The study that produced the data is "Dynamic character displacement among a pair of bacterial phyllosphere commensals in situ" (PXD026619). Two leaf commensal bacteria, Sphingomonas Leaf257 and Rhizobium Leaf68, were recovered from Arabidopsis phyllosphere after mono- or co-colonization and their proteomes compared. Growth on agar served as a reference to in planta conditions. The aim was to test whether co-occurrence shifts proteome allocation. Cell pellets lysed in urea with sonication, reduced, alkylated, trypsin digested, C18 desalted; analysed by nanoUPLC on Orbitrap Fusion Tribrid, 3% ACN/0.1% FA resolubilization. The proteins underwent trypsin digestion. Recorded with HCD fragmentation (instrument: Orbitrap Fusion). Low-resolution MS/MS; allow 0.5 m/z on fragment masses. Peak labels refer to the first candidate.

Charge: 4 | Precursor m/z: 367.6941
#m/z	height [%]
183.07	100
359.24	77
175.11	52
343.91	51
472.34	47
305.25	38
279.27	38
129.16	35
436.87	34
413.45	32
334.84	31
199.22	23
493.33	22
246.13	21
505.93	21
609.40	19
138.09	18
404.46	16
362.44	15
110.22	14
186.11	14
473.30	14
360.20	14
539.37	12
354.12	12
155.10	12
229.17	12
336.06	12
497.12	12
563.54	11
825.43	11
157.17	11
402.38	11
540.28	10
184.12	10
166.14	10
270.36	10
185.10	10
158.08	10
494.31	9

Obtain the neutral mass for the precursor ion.
First m/z − 1.00728, then × 4: 1466.747 Da.

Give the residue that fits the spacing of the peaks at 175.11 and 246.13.
The gap comes to 71.02. The residue that fits is alanine (A), residue mass 71.04.

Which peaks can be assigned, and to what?
175.11: y1+ +R; 246.13: y2+ +A; 359.24: y3+ +I; 472.34: y4+ +I; 609.40: y5+ +H; 305.25: y5++; 825.43: y7+ +TD; 413.45: y7++; 505.93: y9++ +GK; 563.54: y10++ +D; 229.17: b2+ +EV; 157.17: y1-H2O+; 110.22: Imm-H; 360.20: y3+ 13C; 473.30: y4+ 13C

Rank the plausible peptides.
EVNDGKTDHIIAR
Confidence in the match: firm
Other contenders: -

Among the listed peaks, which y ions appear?
y1, y2, y3, y4, y5, y7, y9 and y10.

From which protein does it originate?
UDP-N-acetyl-D-mannosamine dehydrogenase (wecC, A0ABU5LPC4, Sphingomonas sanguinis), residues 295 to 307.

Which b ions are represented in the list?
b2.

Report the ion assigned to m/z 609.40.
The peak at m/z 609.40 is y5+: the last 5 residues (HIIAR), charge 1+.